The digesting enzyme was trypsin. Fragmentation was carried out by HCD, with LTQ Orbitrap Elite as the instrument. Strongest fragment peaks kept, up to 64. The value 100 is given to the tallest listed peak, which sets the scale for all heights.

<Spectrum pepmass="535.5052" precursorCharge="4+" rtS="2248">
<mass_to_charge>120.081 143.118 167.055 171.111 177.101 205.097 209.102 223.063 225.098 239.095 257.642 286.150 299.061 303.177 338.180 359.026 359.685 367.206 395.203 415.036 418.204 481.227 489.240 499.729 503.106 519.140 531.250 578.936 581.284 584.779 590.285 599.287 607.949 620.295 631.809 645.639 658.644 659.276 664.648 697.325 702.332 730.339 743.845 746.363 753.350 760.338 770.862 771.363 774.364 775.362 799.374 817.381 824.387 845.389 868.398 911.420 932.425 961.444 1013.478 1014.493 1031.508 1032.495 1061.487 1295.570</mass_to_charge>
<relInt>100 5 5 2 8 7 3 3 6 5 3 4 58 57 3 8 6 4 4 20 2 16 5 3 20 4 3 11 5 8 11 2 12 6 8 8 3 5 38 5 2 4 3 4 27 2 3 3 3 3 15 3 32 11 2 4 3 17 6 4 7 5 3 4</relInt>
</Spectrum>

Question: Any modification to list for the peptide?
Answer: No, none to report.

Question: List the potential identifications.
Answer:
1. FGISHGFMTTVHAYTADQR, very strong, 99%

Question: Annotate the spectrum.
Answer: 120.081 F immonium | 303.177 y2 | 664.648 y18^3 | 824.387 y7 | 753.350 y6 | 961.444 y8 | 481.227 y8^2 | 799.374 y14^2 | 607.949 y16^3 | 590.285 y5 | 578.936 y15^3 | 645.639 y17^3 | 631.809 y11^2 | 177.101 a2 | 205.097 b2 | 225.098 SH internal | 143.118 GI-CO internal | 489.240 y4 | 697.325 y12^2 | 581.284 y10^2 | 395.203 GISH internal | 286.150 y2-NH3 | 746.363 b7 | 911.420 y16^2 | 771.363 y13^2 M+1 | 775.362 b14^2 | 209.102 HA internal | 531.250 p-NH3^4 | 770.862 y13^2 | 1061.487 b10-H2O | 338.180 ISH internal | 599.287 b6 | 418.204 y3 | 171.111 GI internal

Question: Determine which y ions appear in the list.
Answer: y2, y3, y4, y5, y6, y7, y8, y10, y11, y12, y13, y14, y15, y16, y17 and y18.

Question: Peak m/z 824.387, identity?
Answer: The ion y7 accounts for m/z 824.387: the last 7 residues (AYTADQR), charge 1+.

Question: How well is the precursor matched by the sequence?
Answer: Expected m/z 535.5074; deviation -4.0 ppm.

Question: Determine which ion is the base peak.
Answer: m/z 120.081 represents F immonium, namely the immonium ion of phenylalanine.